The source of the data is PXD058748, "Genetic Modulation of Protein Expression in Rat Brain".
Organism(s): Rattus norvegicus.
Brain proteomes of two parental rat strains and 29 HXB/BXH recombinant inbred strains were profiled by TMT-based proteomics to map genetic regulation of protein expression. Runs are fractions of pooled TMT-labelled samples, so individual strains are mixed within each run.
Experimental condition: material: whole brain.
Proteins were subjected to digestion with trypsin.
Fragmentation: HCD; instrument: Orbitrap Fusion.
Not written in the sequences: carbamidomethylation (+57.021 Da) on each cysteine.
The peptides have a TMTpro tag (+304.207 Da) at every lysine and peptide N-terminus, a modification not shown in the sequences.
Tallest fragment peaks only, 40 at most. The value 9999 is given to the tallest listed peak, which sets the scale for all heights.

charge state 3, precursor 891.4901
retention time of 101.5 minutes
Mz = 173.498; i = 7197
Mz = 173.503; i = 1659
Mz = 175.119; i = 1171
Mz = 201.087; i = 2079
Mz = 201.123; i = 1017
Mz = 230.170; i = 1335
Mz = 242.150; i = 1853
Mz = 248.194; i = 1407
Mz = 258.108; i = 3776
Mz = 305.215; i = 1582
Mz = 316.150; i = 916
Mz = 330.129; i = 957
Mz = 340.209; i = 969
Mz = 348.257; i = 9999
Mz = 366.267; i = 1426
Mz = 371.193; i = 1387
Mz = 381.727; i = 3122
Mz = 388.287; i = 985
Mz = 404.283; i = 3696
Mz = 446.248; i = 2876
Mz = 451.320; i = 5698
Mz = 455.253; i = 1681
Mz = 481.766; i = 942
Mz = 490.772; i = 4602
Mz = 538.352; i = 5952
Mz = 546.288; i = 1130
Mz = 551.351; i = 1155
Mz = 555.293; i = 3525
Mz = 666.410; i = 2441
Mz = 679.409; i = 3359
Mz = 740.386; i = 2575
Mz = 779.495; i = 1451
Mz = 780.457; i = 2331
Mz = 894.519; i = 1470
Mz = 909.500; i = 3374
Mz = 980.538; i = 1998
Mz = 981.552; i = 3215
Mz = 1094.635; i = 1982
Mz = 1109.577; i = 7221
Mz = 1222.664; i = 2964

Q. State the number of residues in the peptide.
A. A total of 18 residues.

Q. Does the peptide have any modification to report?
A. None.

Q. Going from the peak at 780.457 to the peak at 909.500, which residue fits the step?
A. Subtraction gives 129.043, which matches the residue mass of glutamate (E) (129.043).

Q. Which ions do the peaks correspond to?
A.
y1	451.320
y2	538.352
y3	666.410
y4	779.495
y5	894.519
y6	981.552
y7	1094.635
b1	404.283
b2	551.351
b3	679.409
b4	780.457
b5	909.500
b6	980.538
b7	1109.577
b8	1222.664
internal-EA	201.087
internal-IS	201.123
internal-LQ	242.150
internal-QE	258.108
internal-ISD	316.150
internal-EAE	330.129
internal-ELQ	371.193
cleaved tag	305.215

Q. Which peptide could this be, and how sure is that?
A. VFQTEAELQEVISDLQSK 99%

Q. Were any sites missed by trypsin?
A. Missed cleavages: none.

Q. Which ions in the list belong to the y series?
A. y1, y2, y3, y4, y5, y6 and y7.